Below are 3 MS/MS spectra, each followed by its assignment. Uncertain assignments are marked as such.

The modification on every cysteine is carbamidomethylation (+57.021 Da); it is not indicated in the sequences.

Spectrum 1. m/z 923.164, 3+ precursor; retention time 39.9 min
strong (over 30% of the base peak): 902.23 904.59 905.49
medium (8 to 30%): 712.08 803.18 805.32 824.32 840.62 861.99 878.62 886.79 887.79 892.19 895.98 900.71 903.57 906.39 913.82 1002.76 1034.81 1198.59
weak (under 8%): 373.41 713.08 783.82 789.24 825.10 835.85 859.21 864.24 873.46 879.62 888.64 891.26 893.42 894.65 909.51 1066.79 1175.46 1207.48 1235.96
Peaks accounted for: 373.41 (y3+ +VVR), 835.85 (y15++), 909.51 (y16++ +M(+15.99)), 1002.76 (y18++ +DA), 1066.79 (y19++ +K), 1207.48 (y22++ +PAL), 805.32 (y22+++), 1235.96 (y23++ +G), 824.32 (y23+++), 861.99 (y24+++ +L), 783.82 (b15++), 900.71 (y16-H2O++)
Putative peptide: ALLGPALKDAM(+15.99)LELNASNDRGIDVVR
How sure: fairly confident
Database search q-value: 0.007

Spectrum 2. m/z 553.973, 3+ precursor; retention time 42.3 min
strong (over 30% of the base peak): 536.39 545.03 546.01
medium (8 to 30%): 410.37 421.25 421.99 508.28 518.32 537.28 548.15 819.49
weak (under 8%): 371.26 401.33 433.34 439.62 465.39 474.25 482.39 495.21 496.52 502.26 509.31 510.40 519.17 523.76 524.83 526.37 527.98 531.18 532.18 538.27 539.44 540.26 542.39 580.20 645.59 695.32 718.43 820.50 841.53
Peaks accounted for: 371.26 (y3+ +VPR), 502.26 (y4+ +M), 841.53 (y7+ +PEL), 421.25 (y7++), 508.28 (b4+), 718.43 (b6+ +PL), 819.49 (b7+ +T), 410.37 (b7++), 548.15 (prec-H2O+++), 820.50 (b7+ 13C)
Putative peptide: FRFGPLTPELMVPR
How sure: fairly confident
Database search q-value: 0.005

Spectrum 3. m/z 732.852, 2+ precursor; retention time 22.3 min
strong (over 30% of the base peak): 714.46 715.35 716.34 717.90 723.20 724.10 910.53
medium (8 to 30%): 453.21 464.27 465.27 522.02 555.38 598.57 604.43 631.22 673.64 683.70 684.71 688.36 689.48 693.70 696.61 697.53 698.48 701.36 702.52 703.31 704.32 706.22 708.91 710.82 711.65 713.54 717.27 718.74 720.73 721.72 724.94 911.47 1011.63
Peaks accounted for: 910.53 (y8+), 1011.63 (y9+ +T), 604.43 (y11++ +PV), 555.38 (b5+), 724.10 (prec-H2O++), 911.47 (y8+ 13C)
Putative peptide: CPPVTPSPPCQPK
How sure: tentative

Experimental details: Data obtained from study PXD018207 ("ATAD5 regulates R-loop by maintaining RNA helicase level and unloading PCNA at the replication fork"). The material is from Homo sapiens. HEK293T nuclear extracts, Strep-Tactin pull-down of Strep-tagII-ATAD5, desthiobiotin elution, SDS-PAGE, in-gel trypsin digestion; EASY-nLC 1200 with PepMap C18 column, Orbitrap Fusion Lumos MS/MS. The sample: strain: HEK293T; material: nuclear extract; treatment: bait Strep-tagII-ATAD5; extract: Strep-Tactin pull-down. Digested with trypsin. Acquisition details: instrument Orbitrap Fusion Lumos, fragmentation CID. Fragment tolerance: 0.5 m/z.